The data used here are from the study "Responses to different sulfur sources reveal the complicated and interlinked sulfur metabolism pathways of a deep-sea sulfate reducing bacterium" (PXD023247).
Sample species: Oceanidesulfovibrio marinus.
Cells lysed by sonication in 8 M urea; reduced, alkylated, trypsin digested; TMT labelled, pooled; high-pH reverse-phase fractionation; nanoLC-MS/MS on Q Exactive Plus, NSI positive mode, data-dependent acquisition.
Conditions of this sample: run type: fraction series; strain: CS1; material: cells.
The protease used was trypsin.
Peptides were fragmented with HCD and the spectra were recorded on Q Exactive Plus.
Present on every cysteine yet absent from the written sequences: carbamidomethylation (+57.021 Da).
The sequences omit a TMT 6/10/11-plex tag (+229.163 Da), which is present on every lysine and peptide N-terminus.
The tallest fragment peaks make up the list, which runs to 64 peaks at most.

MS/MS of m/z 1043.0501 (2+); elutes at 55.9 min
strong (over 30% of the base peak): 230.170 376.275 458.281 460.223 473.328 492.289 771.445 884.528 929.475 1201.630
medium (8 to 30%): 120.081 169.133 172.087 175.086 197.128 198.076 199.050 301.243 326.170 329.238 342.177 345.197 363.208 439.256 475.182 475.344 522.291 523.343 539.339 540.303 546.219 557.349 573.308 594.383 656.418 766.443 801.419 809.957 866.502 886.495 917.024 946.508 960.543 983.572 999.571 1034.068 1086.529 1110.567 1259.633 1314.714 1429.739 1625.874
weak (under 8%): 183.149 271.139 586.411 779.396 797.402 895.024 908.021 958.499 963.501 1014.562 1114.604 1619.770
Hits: {"DN[+0.9840]ANNLVDIYEAFK": "very strong"}
PTMs: deamidation on N2; Monoisotopic mass: 2084.0832 Da; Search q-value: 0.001; Neutral mass: 2084.086 Da; Residues whose order the peaks leave open: A3-V7, Y10-E11
Ions assigned:
  120.08 imm. F
  230.17 cleaved tag
  345.20 b1
  376.28 y1
  460.22 b2
  523.34 y2
  594.38 y3
  886.50 y5
  999.57 y6
  1086.53 b8
  1114.60 y7
  1625.87 y12